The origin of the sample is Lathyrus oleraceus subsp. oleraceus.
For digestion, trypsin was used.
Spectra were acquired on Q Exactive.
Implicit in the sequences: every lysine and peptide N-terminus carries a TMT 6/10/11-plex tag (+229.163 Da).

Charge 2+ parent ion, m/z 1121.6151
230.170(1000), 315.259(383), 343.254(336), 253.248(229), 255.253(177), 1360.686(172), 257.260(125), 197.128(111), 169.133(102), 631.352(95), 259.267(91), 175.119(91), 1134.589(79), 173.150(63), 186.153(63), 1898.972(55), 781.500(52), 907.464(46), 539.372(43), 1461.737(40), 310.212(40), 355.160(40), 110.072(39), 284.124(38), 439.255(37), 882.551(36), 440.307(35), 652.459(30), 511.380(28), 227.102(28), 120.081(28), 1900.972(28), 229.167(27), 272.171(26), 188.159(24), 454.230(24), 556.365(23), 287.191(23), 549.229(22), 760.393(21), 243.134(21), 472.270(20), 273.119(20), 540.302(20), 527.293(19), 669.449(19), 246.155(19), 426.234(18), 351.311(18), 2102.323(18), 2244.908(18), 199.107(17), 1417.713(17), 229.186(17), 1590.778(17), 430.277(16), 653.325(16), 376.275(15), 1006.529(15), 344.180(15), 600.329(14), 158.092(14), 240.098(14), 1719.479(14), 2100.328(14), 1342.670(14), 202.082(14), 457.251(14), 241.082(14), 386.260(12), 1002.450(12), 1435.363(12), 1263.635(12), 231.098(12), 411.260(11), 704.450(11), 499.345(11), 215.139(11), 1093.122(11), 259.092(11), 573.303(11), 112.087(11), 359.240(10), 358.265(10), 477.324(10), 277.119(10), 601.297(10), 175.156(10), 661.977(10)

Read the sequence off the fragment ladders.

Precursor m/z 1121.6151 at 2+ works out to 2241.216 Da neutral mass.

From a start of water plus a proton (19.018), the y ions read from the C-terminal end:
y1 175.119: +156.101 = R
y2 246.155: +71.036 = A
y3 359.240: +113.085 = L/I
y4 430.277: +71.037 = A
y6 631.352: +201.075 = perhaps N + S (order unknown)
y7 760.393: +129.041 = E
y8 907.464: +147.071 = F
y9 1006.529: +99.065 = V
y? 1134.589: +128.060 = perhaps Q, or A + G (order unknown)
y? 1263.635: +129.046 = E
y? 1360.686: +97.051 = P
y? 1461.737: +101.051 = T
y? 1590.778: +129.041 = E
From the last y ion up to MH+: 651.44 = a gap of unknown composition

b fragments, read from the N-terminus, starting with one proton (1.007):
b1 343.254: +342.247 = L/I with the terminal +229.16
b2 440.307: +97.053 = P
b3 539.372: +99.065 = V
b4 652.459: +113.087 = L/I
b5 781.500: +129.041 = E
b6 882.551: +101.051 = T

That gives LPVLETPE(128.060 Da)VFE(201.075 Da)ALAR; these steps do not settle the rest. L stands for leucine or isoleucine, which have the same mass.

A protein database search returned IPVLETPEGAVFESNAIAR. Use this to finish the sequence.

GA accounts for the 128.060 gap (calc. 128.059).
SN accounts for the 201.075 gap (calc. 201.075).
The whole peptide comes to 2241.221 Da, against 2241.216 measured.

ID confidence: 99%
Ions assigned: 175.119 y1, 246.155 y2, 359.240 y3, 430.277 y4, 631.352 y6, 760.393 y7, 907.464 y8, 1006.529 y9, 1134.589 y11, 1263.635 y12, 1360.686 y13, 1461.737 y14, 1590.778 y15, 343.254 b1, 440.307 b2, 539.372 b3, 652.459 b4, 781.500 b5, 882.551 b6, 158.092 y1-NH3, 527.293 y5-NH3, 1342.670 y13-H2O, 315.259 a1, 511.380 a3, 273.119 internal-SNA, 284.124 internal-PEG, 310.212 internal-PVL, 344.180 internal-LET, 355.160 internal-PEGA, 439.255 internal-PVLE, 454.230 internal-PEGAV, 540.302 internal-PVLET, 601.297 internal-PEGAVF, 112.087 imm(R-NH3), 120.081 imm(F), 230.170 intact tag